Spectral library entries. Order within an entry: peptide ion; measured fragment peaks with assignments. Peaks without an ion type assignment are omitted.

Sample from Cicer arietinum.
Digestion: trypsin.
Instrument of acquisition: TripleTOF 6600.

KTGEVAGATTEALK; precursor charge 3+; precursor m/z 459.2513
<pre>
130.086[10] "y_1-17"
147.111[25] "y_1"
231.096[25] "internal-TE"
260.199[25] "y_2"
293.667[25] "b_6^2"
322.680[25] "y_6-18^2"
331.159[25] "internal-GATT"
399.189[25] "b_4-17"
416.220[62] "b_4"
453.578[25] "p-17^3"
515.275[100] "b_5"
561.318[50] "y_5"
643.331[25] "b_7"
662.368[75] "y_6"
790.428[38] "y_8"
843.451[25] "y_9-18"
844.438[25] "y_9-17"
861.471[25] "y_9"
</pre>
Estimated probability: 99%

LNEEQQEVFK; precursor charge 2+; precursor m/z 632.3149
<pre>
200.141[25] "a_2"
228.137[41] "b_2"
244.094[17] "internal-NE"
258.108[8] "internal-EQ"
276.168[17] "y_2-18"
294.178[58] "y_2"
357.175[66] "b_3"
469.186[33] "b_4-17"
515.210[21] "internal-EEQQ"
522.290[33] "y_4"
650.356[25] "y_5"
778.410[91] "y_6"
907.451[33] "y_7"
1018.474[17] "y_8-18"
1036.490[100] "y_8"
1150.533[41] "y_9"
</pre>
Estimated probability: 99%

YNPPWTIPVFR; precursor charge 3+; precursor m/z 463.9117
<pre>
259.660[21] "y_4^2"
278.114[14] "b_2"
322.187[32] "y_2"
421.255[24] "y_3"
518.305[100] "y_4"
741.335[14] "b_6-18"
759.342[55] "b_6"
1015.565[6] "y_8"
</pre>
Estimated probability: 90%

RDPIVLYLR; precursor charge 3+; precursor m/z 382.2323
<pre>
136.073[19] "Y immonium"
175.118[19] "y_1"
244.135[10] "a_2"
272.131[10] "b_2"
332.206[15] "y_5^2"
369.188[29] "b_3"
451.263[78] "y_3"
482.272[100] "b_4"
564.347[87] "y_4"
581.338[53] "b_5"
663.422[74] "y_5"
694.417[10] "b_6"
</pre>
Estimated probability: 99%

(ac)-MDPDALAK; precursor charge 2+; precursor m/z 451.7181
<pre>
104.053[26] "M immonium"
129.102[3] "y_1-18"
146.063[55] "a_1"
147.115[3] "y_1"
174.058[53] "b_1"
185.090[5] "internal-DP-28"
213.087[5] "internal-DP"
218.150[13] "y_2"
284.125[13] "internal-PDA"
289.085[8] "b_2"
307.681[29] "y_6^2"
331.234[8] "y_3"
365.196[19] "y_7^2"
399.148[7] "internal-DPDA"
402.270[8] "y_4"
517.297[16] "y_5"
596.338[3] "y_6-18"
614.347[100] "y_6"
711.361[3] "y_7-18"
729.378[81] "y_7"
</pre>
Estimated probability: 99%